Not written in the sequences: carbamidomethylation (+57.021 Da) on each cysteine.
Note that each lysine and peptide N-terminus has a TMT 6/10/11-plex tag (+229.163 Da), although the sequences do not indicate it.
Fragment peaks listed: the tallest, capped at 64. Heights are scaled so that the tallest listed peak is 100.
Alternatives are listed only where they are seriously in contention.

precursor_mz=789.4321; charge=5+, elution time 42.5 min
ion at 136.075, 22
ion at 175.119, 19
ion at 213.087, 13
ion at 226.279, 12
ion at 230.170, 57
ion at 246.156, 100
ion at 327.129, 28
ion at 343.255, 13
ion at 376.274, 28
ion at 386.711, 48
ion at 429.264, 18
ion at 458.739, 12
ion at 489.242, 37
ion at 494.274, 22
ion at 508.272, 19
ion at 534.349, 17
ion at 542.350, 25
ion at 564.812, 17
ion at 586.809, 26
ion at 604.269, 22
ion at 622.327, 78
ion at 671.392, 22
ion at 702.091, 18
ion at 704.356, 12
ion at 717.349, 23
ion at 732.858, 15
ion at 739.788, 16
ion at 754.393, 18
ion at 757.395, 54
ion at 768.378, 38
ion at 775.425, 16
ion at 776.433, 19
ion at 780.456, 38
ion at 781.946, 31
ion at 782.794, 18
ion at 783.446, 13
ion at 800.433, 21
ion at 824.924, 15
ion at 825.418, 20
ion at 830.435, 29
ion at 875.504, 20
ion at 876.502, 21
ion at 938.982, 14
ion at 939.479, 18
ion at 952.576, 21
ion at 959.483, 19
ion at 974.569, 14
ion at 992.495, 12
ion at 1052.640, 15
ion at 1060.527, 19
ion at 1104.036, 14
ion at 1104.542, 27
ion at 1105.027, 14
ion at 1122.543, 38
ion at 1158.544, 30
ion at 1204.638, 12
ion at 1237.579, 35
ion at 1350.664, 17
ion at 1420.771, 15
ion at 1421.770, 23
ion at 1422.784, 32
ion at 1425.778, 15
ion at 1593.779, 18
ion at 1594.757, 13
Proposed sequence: QAIEEEGGDPDNIELTVSTDTPNKKPTK
ID confidence: 90%
Mods: only the fixed ones
Chemical formula: C159[13C]16H288N38[15N]4O59
Bond coverage: 11 of 27
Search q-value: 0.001
From protein: SAFB-like transcription modulator (SLTM, Q9NWH9)
Protein positions: 54-81
Precursor neutral mass: 3942.124 Da
Fragment annotation: 230.170 [whole tag], 1237.579 [b10-H2O], 1158.544 [b9], 376.274 [y1], 542.350 [b3], 671.392 [b4], 800.433 [b5], 952.576 [y11++], 429.264 [b2], 702.091 [y13+++], 782.794 [y15+++], 534.349 [y8+++], 739.788 [y14+++], 1052.640 [y13++]

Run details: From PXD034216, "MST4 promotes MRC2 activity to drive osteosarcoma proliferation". Species sampled: Homo sapiens. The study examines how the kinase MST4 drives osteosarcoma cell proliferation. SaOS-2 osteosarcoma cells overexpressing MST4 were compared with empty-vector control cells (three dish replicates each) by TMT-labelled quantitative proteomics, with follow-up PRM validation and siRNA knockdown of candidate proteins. Proteolysis: trypsin. Note that the data were acquired on Orbitrap Fusion with HCD fragmentation.